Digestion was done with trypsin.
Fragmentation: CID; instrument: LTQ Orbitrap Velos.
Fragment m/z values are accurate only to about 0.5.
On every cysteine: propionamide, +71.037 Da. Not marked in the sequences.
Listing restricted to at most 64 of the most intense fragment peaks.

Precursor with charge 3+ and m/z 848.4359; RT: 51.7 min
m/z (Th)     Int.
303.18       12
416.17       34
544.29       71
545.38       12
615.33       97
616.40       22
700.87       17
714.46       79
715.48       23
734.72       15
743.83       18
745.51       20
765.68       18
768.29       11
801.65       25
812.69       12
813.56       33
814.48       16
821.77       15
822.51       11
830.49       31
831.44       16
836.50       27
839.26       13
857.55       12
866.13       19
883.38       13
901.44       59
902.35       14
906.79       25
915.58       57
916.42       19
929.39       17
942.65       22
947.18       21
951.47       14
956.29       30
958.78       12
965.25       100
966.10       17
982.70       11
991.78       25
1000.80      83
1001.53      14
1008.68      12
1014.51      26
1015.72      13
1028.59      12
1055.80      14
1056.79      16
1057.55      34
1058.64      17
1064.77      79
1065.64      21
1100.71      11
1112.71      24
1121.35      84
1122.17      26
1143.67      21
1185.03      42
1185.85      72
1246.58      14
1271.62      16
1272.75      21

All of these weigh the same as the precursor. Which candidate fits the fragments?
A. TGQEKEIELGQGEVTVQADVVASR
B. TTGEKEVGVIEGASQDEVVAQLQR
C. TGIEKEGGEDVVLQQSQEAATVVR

Choose B, TTGEKEVGVIEGASQDEVVAQLQR. b and y ion matches: 9 for A, 27 for B and 9 for C.

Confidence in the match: 0.99
Peak annotations: y2 at 303.18 | y3 at 416.17 | y4 at 544.29 | y5 at 615.33 | y6 at 714.46 | y7 at 813.56 | y8 at 942.65 | y9 at 1057.55 | y11 at 1272.75 | y13++ at 700.87 | y14++ at 765.68 | y15++ at 821.77 | b9 at 901.44 | b10 at 1014.51 | b11 at 1143.67 | b13 at 1271.62 | b15++ at 743.83 | b16++ at 801.65 | b17++ at 866.13 | b18++ at 915.58 | b19++ at 965.25 | b20++ at 1000.80 | b21++ at 1064.77 | b22++ at 1121.35 | b23++ at 1185.03 | b9-H2O at 883.38 | y4 isotope at 545.38 | y5 isotope at 616.40 | y6 isotope at 715.48 | y7 isotope at 814.48 | b9 isotope at 902.35 | y9 isotope at 1058.64